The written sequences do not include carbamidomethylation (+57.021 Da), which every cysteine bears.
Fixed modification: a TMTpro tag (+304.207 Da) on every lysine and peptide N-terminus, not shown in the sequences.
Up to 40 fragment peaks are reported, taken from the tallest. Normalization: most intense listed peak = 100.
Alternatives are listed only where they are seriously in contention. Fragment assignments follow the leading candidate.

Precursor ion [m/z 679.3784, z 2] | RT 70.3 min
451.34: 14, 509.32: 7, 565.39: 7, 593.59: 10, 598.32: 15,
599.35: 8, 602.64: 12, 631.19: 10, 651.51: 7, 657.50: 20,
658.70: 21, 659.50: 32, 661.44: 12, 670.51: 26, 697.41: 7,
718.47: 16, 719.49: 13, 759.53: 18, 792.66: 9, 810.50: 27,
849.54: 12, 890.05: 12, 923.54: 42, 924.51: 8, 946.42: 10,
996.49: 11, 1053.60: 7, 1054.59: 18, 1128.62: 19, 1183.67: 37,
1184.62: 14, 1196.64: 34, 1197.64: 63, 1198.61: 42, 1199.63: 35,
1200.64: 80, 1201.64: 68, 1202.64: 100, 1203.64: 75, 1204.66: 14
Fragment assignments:
m/z 661.44: y5
m/z 849.54: y7 +TS
m/z 996.49: y8 +F
m/z 509.32: b2 +GF
m/z 697.41: b4 +TS
m/z 810.50: b5 +L
m/z 923.54: b6 +L
m/z 1054.59: b7 +M
m/z 1183.67: b8 +E
m/z 670.51: prec-H2O++
m/z 924.51: b6 iso1
m/z 1184.62: b8 iso1
First choice: GFTSLLMER 99%
PTMs: only the fixed ones | Elemental formula: C54[13C]7H101N13[15N]2O17S | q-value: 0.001 | Neutral mass: 1356.742 Da | Termini: one end was not made by the enzyme

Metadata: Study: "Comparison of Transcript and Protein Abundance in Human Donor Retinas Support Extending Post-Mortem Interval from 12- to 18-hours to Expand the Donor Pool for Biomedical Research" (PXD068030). Species: Homo sapiens. Sample conditions: material: retina (macular punch inferior to fovea); mixed in multiplex: post-mortem interval 12 h and 18 h, 7 donors; fraction: high pH fraction 30% acetonitrile. Enzyme used for proteolysis: trypsin. Fragment spectra were generated by CID and measured on Orbitrap Eclipse. Low-resolution MS/MS; allow 0.5 m/z on fragment masses.